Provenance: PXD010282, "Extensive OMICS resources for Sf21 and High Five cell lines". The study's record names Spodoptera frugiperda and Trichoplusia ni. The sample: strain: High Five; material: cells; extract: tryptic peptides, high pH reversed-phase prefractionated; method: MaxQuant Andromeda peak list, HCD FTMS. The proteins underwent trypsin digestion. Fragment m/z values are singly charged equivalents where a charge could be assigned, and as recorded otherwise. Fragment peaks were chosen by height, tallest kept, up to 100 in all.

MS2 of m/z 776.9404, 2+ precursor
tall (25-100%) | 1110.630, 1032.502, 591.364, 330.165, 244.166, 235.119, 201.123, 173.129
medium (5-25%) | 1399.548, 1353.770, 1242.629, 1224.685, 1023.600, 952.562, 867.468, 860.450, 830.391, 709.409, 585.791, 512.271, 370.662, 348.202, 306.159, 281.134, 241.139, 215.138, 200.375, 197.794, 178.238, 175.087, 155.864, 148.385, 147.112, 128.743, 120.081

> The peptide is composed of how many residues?
It has 14 residues.

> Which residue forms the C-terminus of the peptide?
Lysine, symbol K.

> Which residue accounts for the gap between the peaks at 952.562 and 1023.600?
Peak-to-peak difference 71.038; matches alanine (A), residue mass 71.037.

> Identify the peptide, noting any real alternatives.
TVELSAFTLPHIPK, 0.99

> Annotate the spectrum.
173.129 is a2+, 1110.630 is y10+, 201.123 is b2+, 330.165 is b3+, 244.166 is y2+, 591.364 is y5+, 235.119 is int. PH, 348.202 is int. LPH, 120.081 is immonium F, 1023.600 is y9+, 215.138 is int. TL, 147.112 is y1+, 512.271 is b5-H2O+, 952.562 is y8+

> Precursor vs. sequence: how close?
Theory gives m/z 776.9403; the error is then +0.1 ppm.